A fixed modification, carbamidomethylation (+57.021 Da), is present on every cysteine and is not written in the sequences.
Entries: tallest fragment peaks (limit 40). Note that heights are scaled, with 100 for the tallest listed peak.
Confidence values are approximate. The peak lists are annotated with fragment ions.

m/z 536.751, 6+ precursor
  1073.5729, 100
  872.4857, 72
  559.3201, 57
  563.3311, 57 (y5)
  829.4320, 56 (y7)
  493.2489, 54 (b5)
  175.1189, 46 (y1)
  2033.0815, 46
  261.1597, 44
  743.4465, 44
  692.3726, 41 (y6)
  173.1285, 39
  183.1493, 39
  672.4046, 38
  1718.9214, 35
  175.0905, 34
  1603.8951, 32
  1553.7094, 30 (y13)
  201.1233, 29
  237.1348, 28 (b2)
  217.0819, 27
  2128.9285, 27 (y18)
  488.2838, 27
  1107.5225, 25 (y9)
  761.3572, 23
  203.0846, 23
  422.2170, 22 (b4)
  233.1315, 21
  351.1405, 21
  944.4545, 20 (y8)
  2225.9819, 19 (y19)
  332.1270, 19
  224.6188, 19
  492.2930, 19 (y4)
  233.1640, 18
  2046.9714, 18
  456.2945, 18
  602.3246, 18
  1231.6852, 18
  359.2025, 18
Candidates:
* VHQGAPLSEAPHDDAHGNFQYDHEAFLGR | highly likely, 90%
Molecular formula: C141H199N43O45
Cleavages seen: 13 of 28
Measured neutral mass: 3214.462 Da

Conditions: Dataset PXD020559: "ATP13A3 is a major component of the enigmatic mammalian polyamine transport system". The material is from Cricetulus griseus. Recorded for this sample: strain: CHO cells; material: cells; extract: membrane fraction. Enzyme: trypsin. Spectra were acquired on Q Exactive HF. The peak lists were processed by MaxQuant, which moves fragments of known charge to their 1+ m/z.